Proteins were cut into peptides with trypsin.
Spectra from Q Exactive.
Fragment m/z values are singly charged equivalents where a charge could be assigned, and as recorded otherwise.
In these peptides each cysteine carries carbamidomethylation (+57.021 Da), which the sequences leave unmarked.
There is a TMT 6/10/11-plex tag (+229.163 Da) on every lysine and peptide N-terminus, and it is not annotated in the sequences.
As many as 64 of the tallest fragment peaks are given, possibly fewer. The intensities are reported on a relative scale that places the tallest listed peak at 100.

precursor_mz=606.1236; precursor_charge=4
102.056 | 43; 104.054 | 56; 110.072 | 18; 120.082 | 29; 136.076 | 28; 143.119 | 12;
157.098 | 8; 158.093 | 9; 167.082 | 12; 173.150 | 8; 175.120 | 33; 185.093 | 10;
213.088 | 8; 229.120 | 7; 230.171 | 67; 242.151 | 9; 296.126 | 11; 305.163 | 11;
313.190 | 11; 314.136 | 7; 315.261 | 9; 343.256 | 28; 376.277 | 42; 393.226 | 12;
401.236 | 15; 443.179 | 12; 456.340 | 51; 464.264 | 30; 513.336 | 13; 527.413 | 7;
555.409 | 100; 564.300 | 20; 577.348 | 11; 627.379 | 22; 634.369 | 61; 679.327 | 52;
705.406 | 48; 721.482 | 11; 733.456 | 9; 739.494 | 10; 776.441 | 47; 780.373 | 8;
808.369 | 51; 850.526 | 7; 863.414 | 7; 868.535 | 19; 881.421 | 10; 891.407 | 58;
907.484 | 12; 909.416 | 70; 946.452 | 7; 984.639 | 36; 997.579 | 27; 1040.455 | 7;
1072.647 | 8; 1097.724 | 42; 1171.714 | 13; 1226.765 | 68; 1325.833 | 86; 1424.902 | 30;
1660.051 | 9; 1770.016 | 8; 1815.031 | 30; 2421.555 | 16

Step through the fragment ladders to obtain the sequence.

With m/z 606.1236 and charge 4+, the precursor has a neutral mass of 2420.465 Da.

The y-ion series, read from the C-terminus, with a start of 19.018 (water plus a proton):
y1 376.277: +357.259 = K(+229.16)
y2 513.336: +137.059 = H
y ion 627.379: +114.043 = possibly N, or G + G
y ion 984.639: +357.260 = K(+229.16)
y ion 1097.724: +113.085 = L/I
y ion 1226.765: +129.041 = E
y ion 1325.833: +99.068 = V
y ion 1424.902: +99.069 = V
y ion 1770.016: +345.114 = an unresolved gap
What remains between the final y ion and the whole peptide (MH+)? 651.46 = an unresolved gap

The b series is read from the N-terminus and starts from a proton (1.007):
b1 343.256: +342.249 = L/I with the terminal +229.16
b2 456.340: +113.084 = L/I
b3 555.409: +99.069 = V
b5 739.494: +184.085 = a gap (could be P + S, in either order)
b6 868.535: +129.041 = E
b7 997.579: +129.044 = E

Given the precursor mass, the b ion at 555.409 and the y ion at 1770.016 break bonds that are 97.05 apart: P
Given the precursor mass, the b ion at 739.494 and the y ion at 1770.016 break bonds that are 87.03 apart: S

Reading, N- to C-terminus: LLVPSEEVVELK(114.043 Da)HK (unresolved stretches are given as masses). L stands for leucine or isoleucine, which have the same mass.

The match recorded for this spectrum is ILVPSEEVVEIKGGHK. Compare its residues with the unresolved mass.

114.043 Da is GG, whose residues add up to 114.043.
The whole peptide comes to 2420.461 Da, against 2420.465 measured.

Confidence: 0.99
Ion assignments:
102.06: imm E
110.07: imm H
230.17: intact tag
296.13: internal PSE-H2O
314.14: internal PSE
315.26: a1
343.26: b1
376.28: y1
443.18: internal PSEE
456.34: b2
513.34: y2
527.41: a3
555.41: b3
627.38: y4
721.48: b5-H2O
739.49: b5
850.53: b6-H2O
868.54: b6
984.64: y5
997.58: b7
1097.72: y6
1226.77: y7
1325.83: y8
1424.90: y9
1770.02: y12